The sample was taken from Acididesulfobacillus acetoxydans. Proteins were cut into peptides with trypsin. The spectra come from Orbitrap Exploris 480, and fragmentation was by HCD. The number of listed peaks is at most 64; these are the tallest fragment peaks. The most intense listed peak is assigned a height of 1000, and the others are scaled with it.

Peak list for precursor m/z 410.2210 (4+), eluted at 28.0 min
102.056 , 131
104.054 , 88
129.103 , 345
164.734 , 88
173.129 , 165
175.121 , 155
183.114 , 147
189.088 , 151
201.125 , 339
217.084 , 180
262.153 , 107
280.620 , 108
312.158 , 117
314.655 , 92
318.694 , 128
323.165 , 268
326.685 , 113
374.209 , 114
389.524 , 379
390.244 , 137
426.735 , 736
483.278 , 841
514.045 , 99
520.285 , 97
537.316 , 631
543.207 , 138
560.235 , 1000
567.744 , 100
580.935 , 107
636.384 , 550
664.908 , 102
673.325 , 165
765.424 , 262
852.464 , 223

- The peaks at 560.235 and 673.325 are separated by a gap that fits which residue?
  Observed 113.090, residue mass 113.084, matched to leucine or isoleucine (L/I).

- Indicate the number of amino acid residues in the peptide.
  The peptide is 14 residues long.

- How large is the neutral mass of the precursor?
  1636.855 Da, calculated as (m/z − 1.00728) × 4.

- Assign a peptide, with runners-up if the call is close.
  SDKNDILSEVFKSR (0.99)

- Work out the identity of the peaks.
  102.056 imm(E), 173.129 int(LS-CO), 175.121 y_1, 183.114 int(LS-H2O), 189.088 int(SE-CO), 201.125 int(LS), 217.084 int(SE), 262.153 y_2, 280.620 b_5(2+), 318.694 y_5(2+), 374.209 y_6-H2O(2+), 390.244 y_3, 426.735 y_7(2+), 483.278 y_8(2+), 520.285 y_4-NH3, 537.316 y_4, 543.207 b_5-NH3, 560.235 b_5, 636.384 y_5, 673.325 b_6, 765.424 y_6, 852.464 y_7

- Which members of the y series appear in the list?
  y1, y2, y3, y4, y5, y6, y7 and y8.